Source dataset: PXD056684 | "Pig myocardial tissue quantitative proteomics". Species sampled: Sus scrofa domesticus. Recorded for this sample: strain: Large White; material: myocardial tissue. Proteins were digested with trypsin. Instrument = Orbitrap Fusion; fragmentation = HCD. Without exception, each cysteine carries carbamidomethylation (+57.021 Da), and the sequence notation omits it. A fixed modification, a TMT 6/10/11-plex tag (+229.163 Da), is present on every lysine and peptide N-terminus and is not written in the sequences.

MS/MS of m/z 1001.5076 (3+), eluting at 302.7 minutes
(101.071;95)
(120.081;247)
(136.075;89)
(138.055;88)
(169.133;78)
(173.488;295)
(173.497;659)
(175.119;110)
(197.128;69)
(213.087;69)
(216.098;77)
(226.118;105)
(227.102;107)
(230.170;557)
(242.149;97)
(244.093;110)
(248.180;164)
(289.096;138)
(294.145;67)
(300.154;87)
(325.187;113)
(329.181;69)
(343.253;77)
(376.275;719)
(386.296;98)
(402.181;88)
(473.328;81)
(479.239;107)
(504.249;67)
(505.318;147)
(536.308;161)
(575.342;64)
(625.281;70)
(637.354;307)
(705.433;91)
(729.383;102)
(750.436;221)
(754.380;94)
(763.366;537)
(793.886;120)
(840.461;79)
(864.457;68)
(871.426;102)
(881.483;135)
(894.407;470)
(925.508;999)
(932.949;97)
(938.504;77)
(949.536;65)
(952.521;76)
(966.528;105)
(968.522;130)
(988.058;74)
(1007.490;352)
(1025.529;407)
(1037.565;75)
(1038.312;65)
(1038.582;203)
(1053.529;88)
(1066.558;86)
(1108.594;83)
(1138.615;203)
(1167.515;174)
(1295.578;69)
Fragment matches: 101.071 immonium Q, 230.170 tag ion, 329.181 internal-TNL, 376.275 y1+, 402.181 internal-LCQ, 536.308 y2+, 637.354 y3+, 750.436 y4+, 763.366 b5+, 864.457 y5-NH3+, 881.483 y5+, 894.407 b6+, 1007.490 b7+, 1025.529 y7+, 1138.615 y8+, 1167.515 b8+, 1295.578 b9+
Suggested sequence: TSTEDMLCQLQTNLLGSMLTCK (prob. 99%)
Modified residues: only the fixed ones
Intensity explained: 42%
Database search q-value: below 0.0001
Protein: 3-ketoacyl-[acyl-carrier-protein] reductase beta subunit (CBR4, A0A8D0NNA1)
Protein positions: 95-116
Taxon: Sus scrofa
Stretches of unproven order: T1-D5, L10-L14, G16-S17